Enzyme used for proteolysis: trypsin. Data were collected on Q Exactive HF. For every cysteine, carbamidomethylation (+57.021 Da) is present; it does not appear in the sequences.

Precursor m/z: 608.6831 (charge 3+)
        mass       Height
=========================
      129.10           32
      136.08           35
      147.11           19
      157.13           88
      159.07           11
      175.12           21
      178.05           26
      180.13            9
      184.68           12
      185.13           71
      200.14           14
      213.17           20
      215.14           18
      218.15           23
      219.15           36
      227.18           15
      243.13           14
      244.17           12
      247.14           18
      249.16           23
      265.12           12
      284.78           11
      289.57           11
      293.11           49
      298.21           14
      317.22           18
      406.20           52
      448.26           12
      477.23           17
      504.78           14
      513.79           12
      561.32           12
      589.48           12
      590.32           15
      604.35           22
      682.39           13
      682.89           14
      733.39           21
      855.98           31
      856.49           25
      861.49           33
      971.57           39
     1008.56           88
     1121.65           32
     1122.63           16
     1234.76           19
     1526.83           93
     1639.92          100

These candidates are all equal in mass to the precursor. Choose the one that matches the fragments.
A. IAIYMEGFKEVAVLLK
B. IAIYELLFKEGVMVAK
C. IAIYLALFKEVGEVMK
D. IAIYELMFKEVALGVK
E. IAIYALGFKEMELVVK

IAIYELLFKEGVMVAK, option B. How many b and y ions match? 7 for A, 18 for B, 8 for C, 11 for D and 9 for E.

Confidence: very high
Interpreted peaks: y_1-H2O+ = 129.10, Y immonium = 136.08, y_1+ = 147.11, a_2+ = 157.13, b_2+ = 185.13, y_2-H2O+ = 200.14, int(EL-CO) = 215.14, y_2+ = 218.15, int(LL) = 227.18, int(EL) = 243.13, int(YE-CO) = 265.12, int(YE) = 293.11, b_3+ = 298.21, y_3+ = 317.22, int(IYE) = 406.20, y_4+ = 448.26, int(AIYE) = 477.23, y_9++ = 504.78, y_10++ = 561.32, b_5+ = 590.32, y_6+ = 604.35, y_12++ = 682.39, y_7+ = 733.39, y_15++ = 855.98, y_8+ = 861.49, y_9+ = 1008.56, y_10+ = 1121.65, y_13+ = 1526.83, y_14+ = 1639.92